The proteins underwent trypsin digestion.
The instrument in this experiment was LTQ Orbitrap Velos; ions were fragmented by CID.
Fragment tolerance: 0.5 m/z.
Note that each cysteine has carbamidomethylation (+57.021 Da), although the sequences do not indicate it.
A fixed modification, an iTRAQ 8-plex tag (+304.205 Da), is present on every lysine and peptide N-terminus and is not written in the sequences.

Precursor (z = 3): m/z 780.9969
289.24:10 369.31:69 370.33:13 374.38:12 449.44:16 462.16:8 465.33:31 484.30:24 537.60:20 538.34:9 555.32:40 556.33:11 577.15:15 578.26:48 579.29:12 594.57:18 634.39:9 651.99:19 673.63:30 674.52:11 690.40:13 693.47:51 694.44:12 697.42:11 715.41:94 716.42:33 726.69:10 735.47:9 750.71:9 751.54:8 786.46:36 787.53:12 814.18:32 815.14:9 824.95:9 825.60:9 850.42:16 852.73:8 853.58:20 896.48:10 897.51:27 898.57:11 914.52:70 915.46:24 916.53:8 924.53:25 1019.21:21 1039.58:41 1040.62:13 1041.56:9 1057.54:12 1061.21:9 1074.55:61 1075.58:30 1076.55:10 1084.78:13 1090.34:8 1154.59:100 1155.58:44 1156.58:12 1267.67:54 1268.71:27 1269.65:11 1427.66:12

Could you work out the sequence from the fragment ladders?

Converting the precursor at m/z 780.9969 (3+) to neutral mass gives 2339.969 Da.

Reading the y ions from the C-terminus, with water plus a proton (19.018) as the start:
y ion 369.31: +350.29 = a gap, left open
y ion 484.30: +114.99 = D
y ion 555.32: +71.02 = A
y ion 715.41: +160.09 = C(+57.02)
y ion 786.46: +71.05 = A
y ion 914.52: +128.06 = Q
y ion 1074.55: +160.03 = C(+57.02)
The whole peptide (MH+) lies 1266.43 above the last y ion, matching a gap, left open

b series, N-terminal residue first, counted from a proton (1.007):
b1 465.33: +464.32 = C(+57.02) with the terminal +304.21
b3 693.47: +228.14 = perhaps D + L/I, or E + V, or M + P, or N + N (order unknown)
b4 853.58: +160.11 = C(+57.02)
b5 924.53: +70.95 = A
b6 1039.58: +115.05 = D
b7 1154.59: +115.01 = D
b8 1267.67: +113.08 = L/I
b9 1427.66: +159.99 = C(+57.02)

Together the steps give C[228.14]CADDLCQACAD[350.29], with each open stretch written as its mass. Leu and Ile weigh the same, so both are written L.

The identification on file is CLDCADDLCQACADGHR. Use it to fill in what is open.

228.14 Da is LD, whose residues add up to 228.111.
350.29 Da is GHR, whose residues add up to 350.181.
Its calculated mass is 2339.966 Da, and the precursor gives 2339.969.

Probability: 99%
Peak identities: y(3) (369.31), y(3) 13C (370.33), b(1) (465.33), y(4) (484.30), y(5) (555.32), y(5) 13C (556.33), y(10)²⁺ (594.57), b(8)²⁺ (634.39), y(11)²⁺ (651.99), b(3) (693.47), b(3) 13C (694.44), y(6)-H2O (697.42), y(6) (715.41), y(6) 13C (716.42), y(7) (786.46), y(7) 13C (787.53), b(11)²⁺ (814.18), y(14)²⁺ (824.95), b(4) (853.58), y(8)-H2O or a(5) (896.48), y(8)-NH3 (897.51), y(8)-NH3 13C (898.57), y(8) (914.52), y(8) 13C (915.46), b(5) (924.53), b(6) (1039.58), b(6) 13C (1040.62), y(9)-NH3 (1057.54), y(9) (1074.55), y(9) 13C (1075.58), b(7) (1154.59), b(7) 13C (1155.58), b(8) (1267.67), b(8) 13C (1268.71), b(9) (1427.66)